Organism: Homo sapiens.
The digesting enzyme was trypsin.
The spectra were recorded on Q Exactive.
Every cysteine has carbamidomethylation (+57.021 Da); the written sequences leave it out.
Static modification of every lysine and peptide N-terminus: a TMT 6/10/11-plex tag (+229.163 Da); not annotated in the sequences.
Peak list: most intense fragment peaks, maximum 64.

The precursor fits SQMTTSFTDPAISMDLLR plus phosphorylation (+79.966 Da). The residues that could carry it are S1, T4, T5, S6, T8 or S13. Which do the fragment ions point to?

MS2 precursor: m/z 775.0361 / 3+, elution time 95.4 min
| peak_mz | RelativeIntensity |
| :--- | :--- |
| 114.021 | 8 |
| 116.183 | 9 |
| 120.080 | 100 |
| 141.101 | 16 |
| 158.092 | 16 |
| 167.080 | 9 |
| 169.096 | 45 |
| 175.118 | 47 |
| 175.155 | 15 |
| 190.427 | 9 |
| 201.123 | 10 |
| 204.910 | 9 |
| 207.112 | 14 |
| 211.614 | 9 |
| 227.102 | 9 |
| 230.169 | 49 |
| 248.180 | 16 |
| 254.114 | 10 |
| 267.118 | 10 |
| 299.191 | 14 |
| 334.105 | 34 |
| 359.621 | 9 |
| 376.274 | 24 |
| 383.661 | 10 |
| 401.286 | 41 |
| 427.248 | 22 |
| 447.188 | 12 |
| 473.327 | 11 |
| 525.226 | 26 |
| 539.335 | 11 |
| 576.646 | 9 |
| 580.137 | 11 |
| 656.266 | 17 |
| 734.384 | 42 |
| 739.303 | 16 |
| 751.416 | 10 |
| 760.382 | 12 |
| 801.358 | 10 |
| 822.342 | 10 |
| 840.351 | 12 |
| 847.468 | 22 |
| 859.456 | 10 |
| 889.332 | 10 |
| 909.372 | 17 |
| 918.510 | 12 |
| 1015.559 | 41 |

Localization to S1 is in line with b2 at 525.226 and b3 at 656.266; localization to T4 is not. Compatible with b2 at 525.226 and b3 at 656.266: S1. Not compatible: T5. Looking at b2 at 525.226 and b3 at 656.266, the match is with S1, not with S6. Result: site S1, S[+79.9663]QMTTSFTDPAISMDLLR.

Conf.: 99%
What each peak is: immonium F (120.080); int(PA-CO) (141.101); y1-NH3 (158.092); int(PA) (169.096); y1 (175.118); int(IS) (201.123); tag ion (230.169); int(SMD) (334.105); y3 (401.286); b2-H3PO4 (427.248); int(ISMD) (447.188); b2 (525.226); b3 (656.266); y6 (734.384); b4-H2O (739.303); b5-H3PO4 (760.382); b5-H2O (840.351); y7 (847.468); y8 (918.510); y9 (1015.559)